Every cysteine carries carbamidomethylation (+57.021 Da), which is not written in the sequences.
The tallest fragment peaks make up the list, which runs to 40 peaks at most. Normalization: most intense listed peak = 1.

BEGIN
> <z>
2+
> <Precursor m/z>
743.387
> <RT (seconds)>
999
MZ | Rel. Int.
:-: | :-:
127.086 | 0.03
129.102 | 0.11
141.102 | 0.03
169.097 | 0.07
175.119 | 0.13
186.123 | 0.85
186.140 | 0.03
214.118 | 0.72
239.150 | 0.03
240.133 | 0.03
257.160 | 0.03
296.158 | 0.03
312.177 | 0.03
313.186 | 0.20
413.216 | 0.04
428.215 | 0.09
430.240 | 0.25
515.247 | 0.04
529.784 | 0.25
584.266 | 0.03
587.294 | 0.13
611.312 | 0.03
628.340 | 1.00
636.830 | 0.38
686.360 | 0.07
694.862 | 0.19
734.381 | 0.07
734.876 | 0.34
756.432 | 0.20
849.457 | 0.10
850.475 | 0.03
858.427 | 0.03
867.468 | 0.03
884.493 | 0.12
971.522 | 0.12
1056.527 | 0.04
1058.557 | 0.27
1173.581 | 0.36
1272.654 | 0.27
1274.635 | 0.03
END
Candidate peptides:
1) NVVDSSQKPTPSAR (prob. 0.99)
Formula: C61H104N20O23
Cleavages seen: 10 of 13
From protein: Histone-lysine N-methyltransferase 2A (KMT2A, Q03164)
Position in protein: 1236-1249
Species: Homo sapiens
Observed mass: 1484.759 Da
Peaks accounted for: y1 = 175.12, a2 = 186.12, b2 = 214.12, int(QK) = 257.16, b3-NH3 = 296.16, b3 = 313.19, y4-NH3 = 413.22, b4 = 428.22, y4 = 430.24, b5 = 515.25, y10²⁺ = 529.78, b6-H2O = 584.27, y11²⁺ = 587.29, y6-NH3 = 611.31, y6 = 628.34, y12²⁺ = 636.83, y13²⁺ = 686.36, p-H2O²⁺ = 734.38, p-NH3²⁺ = 734.88, y7 = 756.43, b8 = 858.43, y8-NH3 = 867.47, y8 = 884.49, y9 = 971.52, b10 = 1056.53, y10 = 1058.56, y11 = 1173.58, y12 = 1272.65

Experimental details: The biological source of the sample is Homo sapiens. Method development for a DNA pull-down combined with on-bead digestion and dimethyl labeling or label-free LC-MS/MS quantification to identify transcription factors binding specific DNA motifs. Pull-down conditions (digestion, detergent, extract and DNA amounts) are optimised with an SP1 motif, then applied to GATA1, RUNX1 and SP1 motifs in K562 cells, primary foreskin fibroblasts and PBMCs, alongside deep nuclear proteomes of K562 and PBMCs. The sample: method: label-free. The digesting enzyme was trypsin. The experiment used HCD for fragmentation.